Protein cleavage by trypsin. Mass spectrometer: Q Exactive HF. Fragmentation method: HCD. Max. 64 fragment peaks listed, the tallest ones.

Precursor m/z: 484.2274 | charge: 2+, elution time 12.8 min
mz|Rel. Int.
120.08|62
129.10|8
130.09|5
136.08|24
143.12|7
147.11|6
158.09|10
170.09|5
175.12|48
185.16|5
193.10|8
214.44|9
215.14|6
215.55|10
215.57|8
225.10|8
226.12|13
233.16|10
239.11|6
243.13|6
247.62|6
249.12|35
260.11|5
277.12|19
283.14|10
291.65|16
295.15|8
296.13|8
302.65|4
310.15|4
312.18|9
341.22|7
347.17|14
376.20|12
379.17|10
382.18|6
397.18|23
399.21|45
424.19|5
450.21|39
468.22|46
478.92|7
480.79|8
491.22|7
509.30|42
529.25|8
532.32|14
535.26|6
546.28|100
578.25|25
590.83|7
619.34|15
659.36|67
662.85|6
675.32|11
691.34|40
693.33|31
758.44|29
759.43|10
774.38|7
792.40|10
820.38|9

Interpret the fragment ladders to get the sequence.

The precursor is at m/z 484.2274, its charge is 2+, and its neutral mass is 966.440 Da.

y ladder, read from the C-terminal end, beginning with water plus a proton (19.018):
y1 175.12: +156.10 = R
y3 376.20: +201.08 = a gap, perhaps N + S
y4 491.22: +115.02 = D
y5 578.25: +87.03 = S
y6 691.34: +113.09 = L/I
y7 820.38: +129.04 = E
Interval from the last y ion to the full peptide (MH+): 147.07 = F

That gives FELSD[201.08]R; these steps do not settle the rest. L stands for leucine or isoleucine, which have the same mass.

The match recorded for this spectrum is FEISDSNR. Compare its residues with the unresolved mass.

- SN: calculated 201.075, observed 201.08
The whole peptide comes to 966.441 Da, against 966.440 measured.

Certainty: 0.99
Fragment assignments: 120.08 = imm. F; 158.09 = y1-NH3; 175.12 = y1; 249.12 = a2; 277.12 = b2; 376.20 = y3; 491.22 = y4; 578.25 = y5; 691.34 = y6; 820.38 = y7
Probably mixed in: ASHTAPQVLFSHR/3 at m/z 484.26, with 296.13 = b3; 312.18 = y2; 397.18 = b4; 399.21 = y3; 468.22 = b5; 546.28 = y4; 659.36 = y5; 693.33 = b7; 758.44 = y6; 792.40 = b8